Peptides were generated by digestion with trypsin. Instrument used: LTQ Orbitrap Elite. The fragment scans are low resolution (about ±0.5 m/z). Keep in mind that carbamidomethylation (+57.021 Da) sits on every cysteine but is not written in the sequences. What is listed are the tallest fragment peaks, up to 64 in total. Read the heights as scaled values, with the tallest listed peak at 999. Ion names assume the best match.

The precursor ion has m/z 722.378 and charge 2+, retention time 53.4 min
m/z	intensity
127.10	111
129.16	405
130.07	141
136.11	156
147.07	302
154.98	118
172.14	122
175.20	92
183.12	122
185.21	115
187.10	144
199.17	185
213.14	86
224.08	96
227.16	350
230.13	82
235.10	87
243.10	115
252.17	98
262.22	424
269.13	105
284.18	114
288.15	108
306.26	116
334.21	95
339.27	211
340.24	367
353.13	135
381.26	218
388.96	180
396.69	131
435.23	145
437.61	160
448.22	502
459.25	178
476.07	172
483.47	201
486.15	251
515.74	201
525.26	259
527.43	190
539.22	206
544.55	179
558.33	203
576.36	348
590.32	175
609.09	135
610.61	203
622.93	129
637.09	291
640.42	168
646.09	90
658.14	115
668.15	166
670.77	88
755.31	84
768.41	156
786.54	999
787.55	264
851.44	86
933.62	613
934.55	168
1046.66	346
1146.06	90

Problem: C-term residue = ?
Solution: Lysine, K.

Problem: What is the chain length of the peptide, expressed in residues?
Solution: 13 residues long.

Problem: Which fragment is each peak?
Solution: 147.07 (y1), 262.22 (y2), 448.22 (y4), 576.36 (y5), 786.54 (y7), 933.62 (y8), 1046.66 (y9), 637.09 (y11++), 172.14 (b2), 269.13 (b3), 755.31 (b7), 129.16 (y1-H2O), 558.33 (y5-H2O), 252.17 (b3-NH3), 381.26 (b4-NH3), 640.42 (b6-H2O), 851.44 (b8-NH3), 787.55 (y7 13C), 934.55 (y8 13C)

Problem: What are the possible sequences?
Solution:
  NGPELFPLKADDK, confident